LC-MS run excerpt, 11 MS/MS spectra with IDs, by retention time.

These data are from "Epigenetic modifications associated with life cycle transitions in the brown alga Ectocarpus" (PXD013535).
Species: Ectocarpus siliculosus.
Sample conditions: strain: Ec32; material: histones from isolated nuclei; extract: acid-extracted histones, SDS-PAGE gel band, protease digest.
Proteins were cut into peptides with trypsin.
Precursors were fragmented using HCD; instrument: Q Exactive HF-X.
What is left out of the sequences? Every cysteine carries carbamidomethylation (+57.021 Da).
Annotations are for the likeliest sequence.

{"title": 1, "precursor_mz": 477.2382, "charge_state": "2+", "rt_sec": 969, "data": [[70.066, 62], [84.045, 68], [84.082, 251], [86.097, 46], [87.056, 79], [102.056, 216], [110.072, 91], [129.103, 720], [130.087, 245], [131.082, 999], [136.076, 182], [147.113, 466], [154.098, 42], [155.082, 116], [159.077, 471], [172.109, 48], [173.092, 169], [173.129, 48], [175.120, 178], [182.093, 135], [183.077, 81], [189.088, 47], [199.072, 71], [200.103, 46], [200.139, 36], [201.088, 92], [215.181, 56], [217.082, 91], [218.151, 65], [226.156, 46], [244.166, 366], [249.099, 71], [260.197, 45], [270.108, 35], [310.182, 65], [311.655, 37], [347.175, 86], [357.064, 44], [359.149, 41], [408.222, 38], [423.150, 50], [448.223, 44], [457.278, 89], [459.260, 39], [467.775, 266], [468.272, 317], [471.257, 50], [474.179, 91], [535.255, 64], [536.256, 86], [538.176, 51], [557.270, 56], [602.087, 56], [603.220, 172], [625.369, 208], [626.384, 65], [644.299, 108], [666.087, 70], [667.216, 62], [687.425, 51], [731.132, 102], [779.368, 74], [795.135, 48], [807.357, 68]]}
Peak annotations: y1-H2O 129.103, y1 147.113, imm K-NH3 84.082, y1-NH3 130.087, imm E 102.056, imm Y 136.076, b6 644.299, a7 779.368, imm E-H2O 84.045, b7 807.357, y2 310.182, b5 557.270
Proposed sequence: AAREESYK
Certainty: strong, 90%
Lower-ranked matches: nothing close
Precursor error: +0.5 ppm
Backbone bonds with an ion: 3 of 7
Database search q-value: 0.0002
Source protein: Globin domain-containing protein (Esi_0341_0029, D7FYD1)

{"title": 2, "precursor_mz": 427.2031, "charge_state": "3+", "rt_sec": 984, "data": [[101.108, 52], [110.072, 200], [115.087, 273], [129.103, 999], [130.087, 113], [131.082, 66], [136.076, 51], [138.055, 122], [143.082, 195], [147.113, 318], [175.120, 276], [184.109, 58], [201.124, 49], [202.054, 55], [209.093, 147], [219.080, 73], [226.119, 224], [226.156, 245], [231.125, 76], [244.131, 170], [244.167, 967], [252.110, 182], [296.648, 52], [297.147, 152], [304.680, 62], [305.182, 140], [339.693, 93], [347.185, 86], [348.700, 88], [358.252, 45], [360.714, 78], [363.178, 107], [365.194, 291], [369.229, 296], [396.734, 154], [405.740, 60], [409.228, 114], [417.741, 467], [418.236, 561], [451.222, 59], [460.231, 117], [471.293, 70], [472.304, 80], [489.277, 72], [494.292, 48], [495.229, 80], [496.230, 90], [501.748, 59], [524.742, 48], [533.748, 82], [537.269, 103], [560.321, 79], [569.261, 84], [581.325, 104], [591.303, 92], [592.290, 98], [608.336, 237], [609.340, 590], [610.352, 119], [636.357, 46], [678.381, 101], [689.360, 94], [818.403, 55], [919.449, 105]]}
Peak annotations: y1 175.120, a2 115.087, b2 143.082, y8++ 460.231, y8 919.449, y10-CH4SO++ 537.269, y6 689.360, y10++ 569.261, y9++ 533.748, y5 560.321, y4 489.277, y9-CH4SO++ 501.748, y8-H2O++ 451.222, y7 818.403, imm K 101.108, y9-H2O++ 524.742
Proposed sequence: AAAM(ox)TEEAGKER
Certainty: strong, 90%
Lower-ranked matches: nothing close
Precursor error: +0.0 ppm
Backbone bonds with an ion: 8 of 11
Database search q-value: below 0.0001
Source protein: HTH La-type RNA-binding domain-containing protein (Esi_1101_0002, D7FHU3)

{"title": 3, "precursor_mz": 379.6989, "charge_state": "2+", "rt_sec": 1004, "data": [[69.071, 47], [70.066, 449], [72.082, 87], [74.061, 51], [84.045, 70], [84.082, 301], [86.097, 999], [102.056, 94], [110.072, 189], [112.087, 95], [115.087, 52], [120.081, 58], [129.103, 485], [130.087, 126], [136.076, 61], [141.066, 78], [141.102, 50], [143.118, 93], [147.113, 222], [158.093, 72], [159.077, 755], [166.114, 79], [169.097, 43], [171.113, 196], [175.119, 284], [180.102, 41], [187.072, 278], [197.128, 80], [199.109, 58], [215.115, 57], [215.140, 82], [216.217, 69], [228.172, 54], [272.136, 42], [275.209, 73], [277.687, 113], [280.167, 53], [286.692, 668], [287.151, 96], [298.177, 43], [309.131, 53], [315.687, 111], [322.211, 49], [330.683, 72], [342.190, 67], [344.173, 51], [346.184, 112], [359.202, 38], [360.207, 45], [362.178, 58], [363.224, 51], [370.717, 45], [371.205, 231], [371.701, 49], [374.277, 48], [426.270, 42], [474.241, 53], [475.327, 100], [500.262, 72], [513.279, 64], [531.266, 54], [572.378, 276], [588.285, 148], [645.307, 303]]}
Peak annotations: imm L/I 86.097, y9 645.307, y1 175.119, b2 171.113, y8 588.285, y4 346.184, imm R-NH3 112.087, a2 143.118, y1-NH3 158.093, y2-NH3 215.115, y7 531.266, y6 474.241, y3-NH3 272.136
Proposed sequence: IGGGGAGGGR
Certainty: very strong, 99%
Lower-ranked matches: nothing close
Precursor error: +0.2 ppm
Backbone bonds with an ion: 6 of 9
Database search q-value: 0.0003
Source protein: Chromatin target of PRMT1 protein C-terminal domain-containing protein (Esi_0009_0145, D8LTS8)

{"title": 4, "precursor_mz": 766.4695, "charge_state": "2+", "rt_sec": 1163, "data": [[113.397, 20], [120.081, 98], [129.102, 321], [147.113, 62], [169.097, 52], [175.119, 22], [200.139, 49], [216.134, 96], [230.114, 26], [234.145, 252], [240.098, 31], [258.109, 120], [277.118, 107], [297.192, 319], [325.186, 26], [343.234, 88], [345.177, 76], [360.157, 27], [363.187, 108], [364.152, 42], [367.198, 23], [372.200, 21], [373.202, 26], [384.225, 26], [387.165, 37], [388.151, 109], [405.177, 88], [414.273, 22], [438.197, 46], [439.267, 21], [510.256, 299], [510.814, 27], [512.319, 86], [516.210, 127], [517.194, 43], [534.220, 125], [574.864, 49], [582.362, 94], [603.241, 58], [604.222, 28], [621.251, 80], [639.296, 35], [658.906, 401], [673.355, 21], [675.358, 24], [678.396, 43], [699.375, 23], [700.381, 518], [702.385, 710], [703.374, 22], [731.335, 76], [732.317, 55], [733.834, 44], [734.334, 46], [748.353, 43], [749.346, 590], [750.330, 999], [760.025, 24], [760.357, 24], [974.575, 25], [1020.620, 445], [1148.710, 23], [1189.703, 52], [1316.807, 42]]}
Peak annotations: y11 1020.620, y14++ 658.906, y1-H2O 129.102, int. KPA 297.192, b2 216.134, y6 582.362, y3 343.234, b5 512.319, y1 147.113, b13 1189.703, y12++ 574.864, y14 1316.807, y11++ 510.814, b4 384.225, y12 1148.710, b4-NH3 367.198, y4 414.273, int. PAAAK 439.267
Proposed sequence: SKPAKPAAAKPAAPVK
Certainty: strong, 90%
Lower-ranked matches: nothing close
Precursor error: -0.1 ppm
Backbone bonds with an ion: 7 of 15
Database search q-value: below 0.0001
Source protein: Uncharacterized protein (Esi_0231_0015, D7FSC2)

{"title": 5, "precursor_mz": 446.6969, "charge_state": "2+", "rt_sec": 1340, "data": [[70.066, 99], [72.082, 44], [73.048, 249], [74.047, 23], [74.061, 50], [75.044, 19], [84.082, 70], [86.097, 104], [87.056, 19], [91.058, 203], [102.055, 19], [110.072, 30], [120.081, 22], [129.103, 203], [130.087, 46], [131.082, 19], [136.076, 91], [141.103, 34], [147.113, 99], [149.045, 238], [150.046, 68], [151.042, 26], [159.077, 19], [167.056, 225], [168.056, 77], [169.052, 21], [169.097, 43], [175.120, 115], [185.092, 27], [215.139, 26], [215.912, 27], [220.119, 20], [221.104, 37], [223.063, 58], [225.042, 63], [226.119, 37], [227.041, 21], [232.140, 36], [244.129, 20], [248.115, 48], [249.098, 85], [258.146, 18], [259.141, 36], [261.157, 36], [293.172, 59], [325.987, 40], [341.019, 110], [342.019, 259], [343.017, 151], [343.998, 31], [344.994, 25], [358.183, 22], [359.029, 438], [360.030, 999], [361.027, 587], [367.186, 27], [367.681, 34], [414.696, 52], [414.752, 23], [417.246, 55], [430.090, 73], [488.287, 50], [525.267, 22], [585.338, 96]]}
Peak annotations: y1-H2O 129.103, y1 147.113, imm Y 136.076, imm K-NH3 84.082, precursor-CH4SO++ 414.696, imm T 74.061, y1-NH3 130.087, y2 261.157, y4 525.267, y2-NH3 244.129, imm N 87.056
Proposed sequence: M(ox)GYTYNK
Certainty: strong, 90%
Lower-ranked matches: nothing close
Precursor error: -0.5 ppm
Backbone bonds with an ion: 3 of 6
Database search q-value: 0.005
Source protein: Glucose-6-phosphate 1-dehydrogenase (G6PDH, D7FLD0)

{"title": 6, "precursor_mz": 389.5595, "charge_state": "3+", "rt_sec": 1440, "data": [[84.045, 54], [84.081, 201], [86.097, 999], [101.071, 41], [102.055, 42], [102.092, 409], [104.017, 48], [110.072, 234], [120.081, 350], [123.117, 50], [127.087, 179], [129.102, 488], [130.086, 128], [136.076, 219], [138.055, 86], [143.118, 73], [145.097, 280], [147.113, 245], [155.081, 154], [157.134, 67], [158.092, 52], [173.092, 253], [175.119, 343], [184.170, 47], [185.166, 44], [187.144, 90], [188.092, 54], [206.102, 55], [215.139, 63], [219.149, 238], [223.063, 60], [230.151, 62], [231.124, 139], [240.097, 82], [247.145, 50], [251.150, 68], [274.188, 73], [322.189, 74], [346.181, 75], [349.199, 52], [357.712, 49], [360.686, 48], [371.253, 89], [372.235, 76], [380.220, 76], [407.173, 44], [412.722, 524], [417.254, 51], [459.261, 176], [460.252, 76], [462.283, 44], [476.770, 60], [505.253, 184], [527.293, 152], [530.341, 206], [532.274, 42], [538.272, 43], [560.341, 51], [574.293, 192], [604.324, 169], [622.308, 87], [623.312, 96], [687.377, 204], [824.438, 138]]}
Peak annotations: imm L/I 86.097, y7++ 412.722, y1 175.119, imm H 110.072, y6 687.377, imm K-NH3 84.081, y5 574.293, y9++ 527.293, y7 824.438, a2 187.144, y3 346.181, b2 215.139, y8++ 476.770, y1-NH3 158.092, b4-H2O 462.283
Proposed sequence: ITKHLDLNGR
Certainty: very strong, 99%
Lower-ranked matches: nothing close
Precursor error: -0.1 ppm
Backbone bonds with an ion: 7 of 9
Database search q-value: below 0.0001
Source protein: Adhesin domain-containing protein (Esi_0024_0144, D8LJ91)

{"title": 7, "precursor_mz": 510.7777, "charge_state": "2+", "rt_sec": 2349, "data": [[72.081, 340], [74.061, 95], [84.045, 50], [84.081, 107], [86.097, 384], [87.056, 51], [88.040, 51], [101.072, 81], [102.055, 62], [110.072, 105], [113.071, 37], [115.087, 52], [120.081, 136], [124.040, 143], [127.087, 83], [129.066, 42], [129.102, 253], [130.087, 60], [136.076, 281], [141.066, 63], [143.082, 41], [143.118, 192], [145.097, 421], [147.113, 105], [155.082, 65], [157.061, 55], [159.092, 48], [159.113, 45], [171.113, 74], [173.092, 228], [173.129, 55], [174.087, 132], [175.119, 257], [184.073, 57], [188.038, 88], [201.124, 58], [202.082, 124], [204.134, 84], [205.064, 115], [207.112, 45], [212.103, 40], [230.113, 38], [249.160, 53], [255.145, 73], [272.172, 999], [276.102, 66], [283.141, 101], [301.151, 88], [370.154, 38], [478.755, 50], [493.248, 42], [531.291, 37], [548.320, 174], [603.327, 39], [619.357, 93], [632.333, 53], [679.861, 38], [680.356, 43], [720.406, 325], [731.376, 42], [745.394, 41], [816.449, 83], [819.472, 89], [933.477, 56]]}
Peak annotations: imm L/I 86.097, imm V 72.081, y6 720.406, imm Y 136.076, y1 175.119, y4 548.320, a2 174.087, b2 202.082, b3-H2O 283.141, imm T 74.061, y5 619.357, y7 819.472, b3 301.151, b2-H2O 184.073, a1 87.056, y4-NH3 531.291
Proposed sequence: NSVTAPLYR
Certainty: very strong, 99%
Lower-ranked matches: nothing close
Precursor error: +0.8 ppm
Backbone bonds with an ion: 5 of 8
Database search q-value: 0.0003
Source protein: Prolyl 4-hydroxylase alpha subunit domain-containing protein (Esi_0155_0008, D8LFZ0)

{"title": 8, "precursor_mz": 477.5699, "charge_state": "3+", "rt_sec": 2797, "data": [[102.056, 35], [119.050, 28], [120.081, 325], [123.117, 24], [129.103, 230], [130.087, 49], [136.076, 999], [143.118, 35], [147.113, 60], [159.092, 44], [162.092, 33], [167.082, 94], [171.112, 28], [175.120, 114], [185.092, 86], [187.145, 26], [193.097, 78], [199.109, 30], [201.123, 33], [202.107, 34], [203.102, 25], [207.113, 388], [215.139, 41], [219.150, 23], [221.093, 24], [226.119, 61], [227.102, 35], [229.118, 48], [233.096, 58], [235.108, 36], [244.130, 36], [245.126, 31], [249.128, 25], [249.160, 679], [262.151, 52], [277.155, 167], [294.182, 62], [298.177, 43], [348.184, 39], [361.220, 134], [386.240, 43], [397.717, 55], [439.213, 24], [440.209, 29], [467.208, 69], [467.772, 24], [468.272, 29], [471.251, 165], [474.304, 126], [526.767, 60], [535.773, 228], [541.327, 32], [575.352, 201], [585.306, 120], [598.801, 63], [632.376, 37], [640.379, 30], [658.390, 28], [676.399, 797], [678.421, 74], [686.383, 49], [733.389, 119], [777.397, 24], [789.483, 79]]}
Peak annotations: imm Y 136.076, a2 207.113, imm F 120.081, y1-H2O 129.103, y2-NH3 277.155, y6 733.389, y10++ 598.801, y2 294.182, y1 147.113, y1-NH3 130.087, b2 235.108, imm E 102.056
Proposed sequence: SFGYDKPNVEFK
Certainty: strong, 90%
Lower-ranked matches: nothing close
Precursor error: +0.1 ppm
Backbone bonds with an ion: 4 of 11
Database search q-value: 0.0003
Source protein: Arsenite methyltransferase (Esi_0180_0016, D7FNT5)
Probably mixed in: YLTTLVSR/2 at m/z 476.78, with y1 175.120, y2 262.151, y3 361.220, y4 474.304, y5 575.352, y6 676.399, y7 789.483

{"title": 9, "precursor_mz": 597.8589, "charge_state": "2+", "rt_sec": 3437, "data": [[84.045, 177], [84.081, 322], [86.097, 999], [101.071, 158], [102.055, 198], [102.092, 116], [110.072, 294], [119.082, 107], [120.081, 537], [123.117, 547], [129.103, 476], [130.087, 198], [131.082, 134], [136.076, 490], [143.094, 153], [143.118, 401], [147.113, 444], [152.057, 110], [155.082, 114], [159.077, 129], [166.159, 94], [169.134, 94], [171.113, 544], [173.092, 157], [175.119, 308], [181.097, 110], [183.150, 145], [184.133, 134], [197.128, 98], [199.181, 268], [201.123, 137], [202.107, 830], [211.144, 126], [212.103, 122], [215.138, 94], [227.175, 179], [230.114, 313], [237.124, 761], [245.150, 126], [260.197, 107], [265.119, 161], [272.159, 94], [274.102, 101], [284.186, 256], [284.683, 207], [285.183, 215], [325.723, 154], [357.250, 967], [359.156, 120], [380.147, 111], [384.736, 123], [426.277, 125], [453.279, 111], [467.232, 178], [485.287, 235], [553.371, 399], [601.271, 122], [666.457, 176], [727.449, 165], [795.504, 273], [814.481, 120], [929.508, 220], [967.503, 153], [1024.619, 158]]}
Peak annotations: imm L/I 86.097, y3 357.250, b2 171.113, y1-H2O 129.103, y1 147.113, a2 143.118, y5 553.371, imm K-NH3 84.081, y7 795.504, y1-NH3 130.087, imm E 102.055, imm E-H2O 84.045, y6 666.457, imm Q 101.071, int. TQE 359.156, y8-H2O++ 453.279, y2 260.197, b3 272.159
Proposed sequence: VATQELPVPLK
Certainty: very strong, 99%
Lower-ranked matches: nothing close
Precursor error: +1.1 ppm
Backbone bonds with an ion: 8 of 10
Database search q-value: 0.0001

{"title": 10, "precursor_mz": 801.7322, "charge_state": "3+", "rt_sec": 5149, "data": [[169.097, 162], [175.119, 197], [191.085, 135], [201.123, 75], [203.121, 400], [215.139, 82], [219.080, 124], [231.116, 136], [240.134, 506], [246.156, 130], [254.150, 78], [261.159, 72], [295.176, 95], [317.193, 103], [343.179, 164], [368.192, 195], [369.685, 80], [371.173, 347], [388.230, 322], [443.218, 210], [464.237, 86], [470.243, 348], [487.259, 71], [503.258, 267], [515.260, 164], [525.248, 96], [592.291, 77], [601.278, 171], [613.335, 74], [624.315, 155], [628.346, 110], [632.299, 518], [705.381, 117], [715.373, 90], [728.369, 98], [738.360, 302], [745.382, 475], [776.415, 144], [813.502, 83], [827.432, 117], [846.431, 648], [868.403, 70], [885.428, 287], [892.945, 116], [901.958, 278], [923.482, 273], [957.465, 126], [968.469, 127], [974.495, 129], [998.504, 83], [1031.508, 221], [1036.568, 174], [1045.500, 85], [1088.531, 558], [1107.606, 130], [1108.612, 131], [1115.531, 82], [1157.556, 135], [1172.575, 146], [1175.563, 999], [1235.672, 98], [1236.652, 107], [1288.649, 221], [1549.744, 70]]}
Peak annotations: y12 1175.563, y8 846.431, y11 1088.531, y6 632.299, int. PAA 240.134, y7 745.382, a2 203.121, b5 470.243, int. MPAA 371.173, y4 388.230, y18++ 901.958, y5 503.258, y10 1031.508, y13 1288.649, y1 175.119, int. PGVN 368.192, b6 601.278, int. PGVNF 515.260, int. PA 169.097, b2 231.116, y12-H2O 1157.556, y2 246.156, y9 974.495, b10 968.469, y9-NH3 957.465, y18-H2O++ 892.945, int. PGVNFL 628.346, y3 317.193, int. PAAMPG 525.248, b11 1115.531, int. TL 215.139, int. PGV 254.150, int. LS 201.123, int. FL 261.159
Proposed sequence: VMPAAMPGVNFLSGGQTLEDAAAR
Certainty: very strong, 99%
Lower-ranked matches: nothing close
Precursor error: +1.0 ppm
Backbone bonds with an ion: 17 of 23
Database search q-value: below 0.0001
Source protein: fructose-bisphosphate aldolase (FBA1, D7FPZ7)

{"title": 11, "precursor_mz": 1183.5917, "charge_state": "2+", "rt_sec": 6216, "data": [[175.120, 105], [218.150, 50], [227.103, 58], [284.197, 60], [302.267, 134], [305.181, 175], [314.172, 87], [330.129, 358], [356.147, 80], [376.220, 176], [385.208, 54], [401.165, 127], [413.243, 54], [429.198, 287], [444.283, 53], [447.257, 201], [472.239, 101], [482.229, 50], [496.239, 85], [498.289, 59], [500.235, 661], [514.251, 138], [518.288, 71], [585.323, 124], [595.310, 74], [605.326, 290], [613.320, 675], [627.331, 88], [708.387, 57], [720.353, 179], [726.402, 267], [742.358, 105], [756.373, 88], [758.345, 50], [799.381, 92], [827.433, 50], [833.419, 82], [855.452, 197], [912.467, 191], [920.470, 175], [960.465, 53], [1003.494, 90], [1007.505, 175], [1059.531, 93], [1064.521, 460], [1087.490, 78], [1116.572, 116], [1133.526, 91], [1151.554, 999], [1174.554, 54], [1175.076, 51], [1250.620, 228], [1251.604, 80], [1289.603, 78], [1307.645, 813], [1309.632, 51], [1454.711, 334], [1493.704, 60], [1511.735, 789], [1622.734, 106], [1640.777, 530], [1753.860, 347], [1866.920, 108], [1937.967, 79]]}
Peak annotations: y13 1151.554, y15 1307.645, y17 1511.735, b6 613.320, b5 500.235, y18 1640.777, y12 1064.521, b3 330.129, y19 1753.860, y16 1454.711, y7 605.326, b4 429.198, b7 726.402, y14 1250.620, y5 447.257, b8 855.452, b9 912.467, y8 720.353, y4 376.220, y10 920.470, y3 305.181, y11 1007.505, a6 585.323, a5 472.239, b10 1059.531, y17++ 756.373, int. DVV 314.172, y21 1937.967, b6-H2O 595.310, y6 518.288, int. VAL 284.197, b7-H2O 708.387, int. DVVA 385.208, int. LLEG 413.243, precursor-NH3++ 1175.076, y2 218.150, b5-H2O 482.229
Proposed sequence: DDVVALLEGFGVSGSSLDSAAASAK
Certainty: very strong, 99%
Lower-ranked matches: nothing close
Precursor error: +1.7 ppm
Backbone bonds with an ion: 20 of 24
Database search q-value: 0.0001
Source protein: Glycine cleavage system P protein (Esi_0221_0023, D7FRW0)